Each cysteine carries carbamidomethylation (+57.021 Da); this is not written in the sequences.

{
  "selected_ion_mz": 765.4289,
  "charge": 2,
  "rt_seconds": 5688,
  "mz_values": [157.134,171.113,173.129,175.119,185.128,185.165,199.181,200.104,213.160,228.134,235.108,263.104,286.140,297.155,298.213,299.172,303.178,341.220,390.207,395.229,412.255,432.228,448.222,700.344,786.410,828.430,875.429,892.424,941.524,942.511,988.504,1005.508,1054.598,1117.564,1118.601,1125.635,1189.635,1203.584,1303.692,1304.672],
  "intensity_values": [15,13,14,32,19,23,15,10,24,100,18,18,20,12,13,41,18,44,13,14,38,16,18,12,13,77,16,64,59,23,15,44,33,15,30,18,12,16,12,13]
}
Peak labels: 228.134 = b(2); 828.430 = y(8)-64; 892.424 = y(8); 341.220 = b(3); 1005.508 = y(9); 299.172 = internal NLA; 412.255 = b(4); 1054.598 = y(10)-64; 175.119 = y(1); 1118.601 = y(10); 185.128 = internal LA; 1125.635 = y(11)-64; 303.178 = y(2); 157.134 = internal LA-28; 395.229 = b(4)-17; 390.207 = y(3); 298.213 = internal LAI; 171.113 = internal LG; 1189.635 = y(11)
Sequences that fit:
  INLAILGAM(+15.99)QVSQR: 0.99
Modified residues: oxidation on M9
Matched intensity: 63%
Bond coverage: 8 of 13
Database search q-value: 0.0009
Neutral mass: 1528.843 Da

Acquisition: Derived from Cupriavidus metallidurans CH34. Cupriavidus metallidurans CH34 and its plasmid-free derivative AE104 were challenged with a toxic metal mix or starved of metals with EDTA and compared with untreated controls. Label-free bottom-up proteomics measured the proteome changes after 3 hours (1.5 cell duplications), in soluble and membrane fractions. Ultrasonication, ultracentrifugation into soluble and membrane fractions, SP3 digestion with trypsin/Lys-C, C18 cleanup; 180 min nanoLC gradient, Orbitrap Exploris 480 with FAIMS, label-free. The sample: medium: Tris-buffered mineral salt medium with sodium gluconate. Enzymatic digestion was performed using trypsin. Peptides were fragmented with HCD and the spectra were recorded on Orbitrap Exploris 480.